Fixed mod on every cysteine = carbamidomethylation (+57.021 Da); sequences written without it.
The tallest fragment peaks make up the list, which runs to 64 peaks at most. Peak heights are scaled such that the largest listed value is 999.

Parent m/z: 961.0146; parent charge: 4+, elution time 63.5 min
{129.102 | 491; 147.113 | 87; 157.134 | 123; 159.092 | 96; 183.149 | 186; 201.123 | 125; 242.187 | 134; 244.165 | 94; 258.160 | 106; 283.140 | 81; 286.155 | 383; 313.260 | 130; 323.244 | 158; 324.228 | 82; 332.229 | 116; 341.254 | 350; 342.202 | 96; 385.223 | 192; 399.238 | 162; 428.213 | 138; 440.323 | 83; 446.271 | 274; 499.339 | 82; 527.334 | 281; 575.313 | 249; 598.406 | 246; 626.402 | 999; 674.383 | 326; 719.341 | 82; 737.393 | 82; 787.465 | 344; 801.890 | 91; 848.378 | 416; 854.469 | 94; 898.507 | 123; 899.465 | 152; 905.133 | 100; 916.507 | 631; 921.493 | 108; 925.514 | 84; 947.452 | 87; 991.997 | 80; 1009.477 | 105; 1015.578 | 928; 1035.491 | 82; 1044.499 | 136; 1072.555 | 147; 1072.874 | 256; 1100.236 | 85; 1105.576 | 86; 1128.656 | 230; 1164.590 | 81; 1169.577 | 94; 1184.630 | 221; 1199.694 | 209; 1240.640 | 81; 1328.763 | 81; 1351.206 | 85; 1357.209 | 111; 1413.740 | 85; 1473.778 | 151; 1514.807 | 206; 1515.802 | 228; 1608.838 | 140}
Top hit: KLVWVPSDKSGFEPASLKEEVGEEAIVELVENGKK
Probability: 0.99
Modifications: none; Formula: C173H278N42O56; Precursor error: +2.5 ppm; Share of listed intensity explained: 77%; From protein: Myosin-9 (MYH9, P35579); Species: Homo sapiens; Neutral mass: 3840.029 Da; Order taken from the database: K1-L2, P6-D8, K9-S10, G11-E13, P14-L17, K18-V21, G22-E24, G33-K34
Fragment ions: 129.102 [y1-18], 147.113 [y1], 159.092 [imm. W], 201.123 [int(SL)], 242.187 [b2], 258.160 [int(VW-28)], 286.155 [int(VW)], 313.260 [a3], 323.244 [b3-18], 324.228 [b3-17], 332.229 [y3], 341.254 [b3], 342.202 [int(IVE)], 385.223 [int(VWV)], 399.238 [int(LVW)], 428.213 [int(PSDK)], 446.271 [y4], 499.339 [a4], 527.334 [b4], 575.313 [y5], 598.406 [a5], 626.402 [b5], 674.383 [y6], 737.393 [b13^2+], 787.465 [y7], 898.507 [y8-18], 905.133 [b25^3+], 916.507 [y8], 921.493 [b17^2+], 925.514 [b8], 1015.578 [y9], 1072.555 [y30^3+], 1105.576 [y31^3+], 1128.656 [y10], 1184.630 [y22^2+], 1199.694 [y11], 1240.640 [y23-17^2+], 1351.206 [y25^2+], 1413.740 [b26^2+], 1473.778 [b13], 1514.807 [y14], 1515.802 [y14 isotope]

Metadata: Taxonomy: Homo sapiens. Experimental condition: clinical group: histologically normal; time: fetal; material: ovary; extract: basic reversed-phase peptide fractionation; method: basic reversed-phase fractionation, LTQ Orbitrap Elite; fraction: 22. The peptides come from proteins digested with trypsin. MS/MS fragmentation: HCD.